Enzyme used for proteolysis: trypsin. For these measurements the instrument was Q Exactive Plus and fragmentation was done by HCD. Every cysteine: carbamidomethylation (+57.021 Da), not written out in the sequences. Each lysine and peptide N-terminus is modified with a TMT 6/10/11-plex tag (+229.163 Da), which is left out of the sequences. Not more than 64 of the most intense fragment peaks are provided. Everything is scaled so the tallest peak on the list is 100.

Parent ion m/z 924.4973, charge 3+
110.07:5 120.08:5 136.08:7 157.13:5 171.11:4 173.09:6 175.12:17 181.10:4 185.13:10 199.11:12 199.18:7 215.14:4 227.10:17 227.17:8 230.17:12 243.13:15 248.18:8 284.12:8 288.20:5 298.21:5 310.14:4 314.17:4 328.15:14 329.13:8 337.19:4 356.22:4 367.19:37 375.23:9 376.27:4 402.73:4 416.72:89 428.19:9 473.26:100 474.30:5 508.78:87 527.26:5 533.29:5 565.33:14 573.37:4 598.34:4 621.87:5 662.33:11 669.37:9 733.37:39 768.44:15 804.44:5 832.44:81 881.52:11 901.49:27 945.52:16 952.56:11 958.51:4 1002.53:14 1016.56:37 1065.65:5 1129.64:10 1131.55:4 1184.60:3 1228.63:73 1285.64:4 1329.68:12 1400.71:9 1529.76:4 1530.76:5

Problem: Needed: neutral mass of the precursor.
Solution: With 1.00728 as the proton mass, (m/z − 1.00728) × 3 = 2770.470 Da.

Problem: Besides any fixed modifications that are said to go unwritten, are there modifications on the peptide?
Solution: Yes, it carries oxidation on M1.

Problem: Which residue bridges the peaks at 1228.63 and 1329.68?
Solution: The gap equals 101.05 and corresponds to threonine (T), which has a residue mass of 101.05.

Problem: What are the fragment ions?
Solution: y1 at 175.12 | y2 at 288.20 | y3 at 375.23 | y4 at 474.30 | y5 at 573.37 | y7 at 804.44 | y7++ at 402.73 | y8 at 901.49 | y9 at 1002.53 | y11 at 1228.63 | y12 at 1329.68 | y13 at 1400.71 | y14 at 1529.76 | b3 at 533.29 | b4 at 662.33 | b5 at 733.37 | b6 at 832.44 | b7 at 945.52 | b8 at 1016.56 | b9 at 1129.64 | b4-CH4SO at 598.34 | b5-CH4SO at 669.37 | b6-CH4SO at 768.44 | b7-CH4SO at 881.52 | b8-CH4SO at 952.56 | b9-CH4SO at 1065.65 | IAL internal at 298.21 | TPE-H2O internal at 310.14 | LEA internal at 314.17 | TPE internal at 328.15 | PAC internal at 329.13 | LLE internal at 356.22 | PACV internal at 428.19 | PACVV internal at 527.26 | whole tag at 230.17 | y14 13C at 1530.76

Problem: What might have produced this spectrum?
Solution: M(ox)GVEAVIALLEATPETPACVVSLR
Assignment confidence: secure, 99%

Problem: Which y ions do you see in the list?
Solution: y1, y2, y3, y4, y5, y7, y8, y9, y11, y12, y13 and y14.

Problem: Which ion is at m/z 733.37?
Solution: The m/z 733.37 peak is b5, meaning the first 5 residues (MGVEA), charge 1+.

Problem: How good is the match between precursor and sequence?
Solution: -4.0 ppm, based on a calculated m/z of 924.5010.

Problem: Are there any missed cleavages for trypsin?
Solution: Missed cleavages: none.